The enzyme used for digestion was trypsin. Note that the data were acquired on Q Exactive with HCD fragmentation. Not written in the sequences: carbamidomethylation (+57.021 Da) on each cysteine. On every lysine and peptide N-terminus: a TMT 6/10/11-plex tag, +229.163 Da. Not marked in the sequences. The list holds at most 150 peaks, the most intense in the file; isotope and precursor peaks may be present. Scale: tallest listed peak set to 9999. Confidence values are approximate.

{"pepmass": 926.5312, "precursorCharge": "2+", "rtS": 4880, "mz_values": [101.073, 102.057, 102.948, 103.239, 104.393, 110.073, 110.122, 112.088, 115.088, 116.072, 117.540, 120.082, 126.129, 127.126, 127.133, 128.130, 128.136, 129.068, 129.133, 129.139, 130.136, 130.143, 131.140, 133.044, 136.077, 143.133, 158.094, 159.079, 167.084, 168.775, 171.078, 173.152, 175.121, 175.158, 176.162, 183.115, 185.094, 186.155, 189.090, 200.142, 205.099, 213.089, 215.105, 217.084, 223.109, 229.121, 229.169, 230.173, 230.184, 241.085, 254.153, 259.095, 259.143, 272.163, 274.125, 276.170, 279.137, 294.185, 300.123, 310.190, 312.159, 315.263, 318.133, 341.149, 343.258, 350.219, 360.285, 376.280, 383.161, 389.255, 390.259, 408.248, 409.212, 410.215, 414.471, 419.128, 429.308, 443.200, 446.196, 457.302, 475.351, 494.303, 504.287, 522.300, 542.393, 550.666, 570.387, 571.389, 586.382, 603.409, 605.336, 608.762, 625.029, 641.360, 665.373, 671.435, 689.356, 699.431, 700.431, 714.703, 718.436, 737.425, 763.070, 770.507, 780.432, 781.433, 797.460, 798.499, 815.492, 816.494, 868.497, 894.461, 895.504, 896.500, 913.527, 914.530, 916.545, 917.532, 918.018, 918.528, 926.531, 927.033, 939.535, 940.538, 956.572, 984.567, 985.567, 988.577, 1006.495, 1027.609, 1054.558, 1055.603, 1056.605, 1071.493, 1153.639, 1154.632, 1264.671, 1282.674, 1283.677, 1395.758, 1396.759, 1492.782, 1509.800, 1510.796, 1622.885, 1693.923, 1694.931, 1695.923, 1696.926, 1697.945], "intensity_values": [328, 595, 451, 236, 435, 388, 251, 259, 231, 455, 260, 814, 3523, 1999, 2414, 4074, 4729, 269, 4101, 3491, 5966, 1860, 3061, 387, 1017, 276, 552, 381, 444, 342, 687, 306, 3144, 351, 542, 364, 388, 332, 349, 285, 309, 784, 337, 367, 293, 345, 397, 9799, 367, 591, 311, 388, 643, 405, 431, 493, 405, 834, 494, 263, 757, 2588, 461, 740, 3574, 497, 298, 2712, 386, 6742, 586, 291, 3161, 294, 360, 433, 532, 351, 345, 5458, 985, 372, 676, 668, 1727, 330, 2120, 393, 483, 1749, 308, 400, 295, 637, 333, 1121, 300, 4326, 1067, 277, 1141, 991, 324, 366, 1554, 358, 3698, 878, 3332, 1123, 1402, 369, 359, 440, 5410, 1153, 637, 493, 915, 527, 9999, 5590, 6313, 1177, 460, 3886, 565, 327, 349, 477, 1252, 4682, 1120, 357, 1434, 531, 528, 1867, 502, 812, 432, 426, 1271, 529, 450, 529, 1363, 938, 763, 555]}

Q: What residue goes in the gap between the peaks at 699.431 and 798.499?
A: Spacing 99.068 -> valine (V), residue mass 99.068.

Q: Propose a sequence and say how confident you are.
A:
* LNIEVDAAPPVDLTR (99%)

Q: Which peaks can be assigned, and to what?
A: 102.057 is E immonium | 112.088 is R-NH3 immonium | 126.129 is tag reporter | 127.126 is tag reporter | 127.133 is tag reporter | 128.130 is tag reporter | 128.136 is tag reporter | 129.133 is tag reporter | 129.139 is tag reporter | 130.136 is tag reporter | 130.143 is tag reporter | 131.140 is tag reporter | 158.094 is y1-NH3+ | 175.121 is y1+ | 215.105 is int. VD | 229.121 is int. EV | 230.173 is tag ion | 259.143 is y2-NH3+ | 276.170 is y2+ | 294.185 is int. PPV | 312.159 is int. PVD | 315.263 is a1+ | 343.258 is b1+ | 389.255 is y3+ | 390.259 is y3+ iso1 | 409.212 is int. PPVD | 410.215 is int. PPVD iso1 | 429.308 is a2+ | 457.302 is b2+ | 504.287 is y4+ | 522.300 is int. PPVDL | 542.393 is a3+ | 570.387 is b3+ | 571.389 is b3+ iso1 | 671.435 is a4+ | 699.431 is b4+ | 700.431 is b4+ iso1 | 770.507 is a5+ | 780.432 is y7-NH3+ | 781.433 is y7-NH3+ iso1 | 797.460 is y7+ | 798.499 is b5+ | 868.497 is y8+ | 896.500 is b6-NH3+ | 913.527 is b6+ | 914.530 is b6+ iso1 | 917.532 is precursor-H2O++ | 918.018 is precursor-NH3++ | 918.528 is precursor-NH3++ iso1 | 926.531 is precursor++ | 927.033 is precursor++ iso1 | 939.535 is y9+ | 940.538 is y9+ iso1 | 956.572 is a7+ | 984.567 is b7+ | 985.567 is b7+ iso1 | 1027.609 is a8+ | 1054.558 is y10+ | 1055.603 is b8+ | 1056.605 is b8+ iso1 | 1153.639 is y11+ | 1264.671 is y12-H2O+ | 1282.674 is y12+ | 1283.677 is y12+ iso1 | 1395.758 is y13+ | 1396.759 is y13+ iso1 | 1492.782 is y14-NH3+ | 1509.800 is y14+ | 1510.796 is y14+ iso1

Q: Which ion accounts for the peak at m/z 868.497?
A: Identity of m/z 868.497: y8+ - the last 8 residues (APPVDLTR), charge 1+.

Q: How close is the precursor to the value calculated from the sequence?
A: Computed m/z 926.5225, giving +9.4 ppm error.